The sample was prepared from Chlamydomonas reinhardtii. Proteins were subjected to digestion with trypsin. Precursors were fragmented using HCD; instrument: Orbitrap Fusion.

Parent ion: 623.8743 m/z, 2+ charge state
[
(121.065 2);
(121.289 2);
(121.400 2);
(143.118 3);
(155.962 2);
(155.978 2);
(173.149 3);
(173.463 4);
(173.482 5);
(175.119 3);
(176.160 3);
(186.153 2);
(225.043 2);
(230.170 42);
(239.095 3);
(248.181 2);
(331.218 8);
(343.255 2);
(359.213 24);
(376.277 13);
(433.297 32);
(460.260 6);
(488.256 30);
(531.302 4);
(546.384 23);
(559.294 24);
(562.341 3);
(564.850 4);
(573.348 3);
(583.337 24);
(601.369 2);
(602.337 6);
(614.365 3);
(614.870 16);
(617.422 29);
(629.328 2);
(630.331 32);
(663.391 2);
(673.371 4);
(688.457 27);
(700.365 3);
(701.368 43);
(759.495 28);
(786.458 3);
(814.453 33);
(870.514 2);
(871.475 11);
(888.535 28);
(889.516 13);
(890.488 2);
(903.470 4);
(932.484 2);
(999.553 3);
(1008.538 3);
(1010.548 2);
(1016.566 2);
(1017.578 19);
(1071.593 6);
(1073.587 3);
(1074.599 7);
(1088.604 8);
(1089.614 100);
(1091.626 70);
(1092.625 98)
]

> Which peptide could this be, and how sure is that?
[TMT6plex]-EEAAALGK[TMT6plex]
Confidence: almost certain, 99%
Other contenders: none

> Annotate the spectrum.
| m/z | ion |
|---|---|
| 230.170 | tag ion |
| 331.218 | a1 |
| 359.213 | b1 |
| 376.277 | y1 |
| 433.297 | y2 |
| 460.260 | a2 |
| 488.256 | b2 |
| 531.302 | a3 |
| 546.384 | y3 |
| 559.294 | b3 |
| 602.337 | a4 |
| 614.870 | parent-H2O++ |
| 617.422 | y4 |
| 630.331 | b4 |
| 673.371 | a5 |
| 688.457 | y5 |
| 701.368 | b5 |
| 759.495 | y6 |
| 786.458 | a6 |
| 814.453 | b6 |
| 871.475 | b7 |
| 888.535 | y7 |

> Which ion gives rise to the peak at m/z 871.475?
The signal at m/z 871.475 is annotated b7: the first 7 residues (EEAAALG), charge 1+.

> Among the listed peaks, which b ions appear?
b1, b2, b3, b4, b5, b6 and b7.